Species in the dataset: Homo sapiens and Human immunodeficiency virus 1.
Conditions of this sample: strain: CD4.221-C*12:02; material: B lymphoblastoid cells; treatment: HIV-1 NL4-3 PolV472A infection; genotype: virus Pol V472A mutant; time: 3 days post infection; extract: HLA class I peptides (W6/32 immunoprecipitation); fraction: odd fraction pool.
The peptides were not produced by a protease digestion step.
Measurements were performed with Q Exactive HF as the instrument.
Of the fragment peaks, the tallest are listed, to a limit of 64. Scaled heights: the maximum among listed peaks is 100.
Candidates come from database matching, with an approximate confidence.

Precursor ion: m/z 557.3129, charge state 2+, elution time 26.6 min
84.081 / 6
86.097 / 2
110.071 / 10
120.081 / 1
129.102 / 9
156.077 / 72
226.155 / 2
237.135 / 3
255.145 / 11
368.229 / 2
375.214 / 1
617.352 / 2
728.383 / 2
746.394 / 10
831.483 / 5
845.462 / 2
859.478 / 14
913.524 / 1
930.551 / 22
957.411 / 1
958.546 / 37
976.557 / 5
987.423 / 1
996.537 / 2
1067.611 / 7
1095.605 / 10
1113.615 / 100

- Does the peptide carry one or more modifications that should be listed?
  No modification to report.

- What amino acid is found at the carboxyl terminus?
  H (histidine).

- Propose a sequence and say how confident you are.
  FARNKEIVH, probability 0.99

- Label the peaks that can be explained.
  * 156.077 = y1
* 255.145 = y2
* 368.229 = y3
* 375.214 = b3
* 617.352 = b5
* 746.394 = b6
* 859.478 = b7
* 958.546 = b8
* 237.135 = y2-H2O
* 728.383 = b6-H2O
* 831.483 = a7
* 930.551 = a8
* 1113.615 = prec
* 84.081 = Imm-K-NH3
* 86.097 = Imm-L/I
* 110.071 = Imm-H
* 120.081 = Imm-F

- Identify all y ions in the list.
  y1, y2 and y3.

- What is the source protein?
  WD repeat-containing protein 36 (WDR36, Q8NI36, Homo sapiens), residues 92 to 100.